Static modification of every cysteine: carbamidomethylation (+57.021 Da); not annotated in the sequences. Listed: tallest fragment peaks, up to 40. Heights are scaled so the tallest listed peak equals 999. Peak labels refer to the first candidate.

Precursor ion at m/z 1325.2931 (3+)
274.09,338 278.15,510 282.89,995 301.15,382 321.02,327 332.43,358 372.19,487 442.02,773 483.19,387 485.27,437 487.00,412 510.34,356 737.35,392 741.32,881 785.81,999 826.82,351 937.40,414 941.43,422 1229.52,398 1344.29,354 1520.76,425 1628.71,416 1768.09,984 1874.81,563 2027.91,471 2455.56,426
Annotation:
ion	m/z
y2	278.15
b3	301.15
b4	372.19
b5	485.27
y6	741.32
y17++	937.40
y8	941.43
b15	1520.76
Leading candidate: TAQALAQLAAQHSQTGPPNTNPSSWDTSATSLGQYDMK (toss-up, 60%) / anything else (toss-up, 40%)

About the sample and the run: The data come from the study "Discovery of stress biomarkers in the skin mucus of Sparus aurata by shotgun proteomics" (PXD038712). Organism: Sparus aurata. Sample conditions: material: skin mucus; treatment: hypoxia. Protein cleavage by trypsin. What were the spectra measured on? Q Exactive.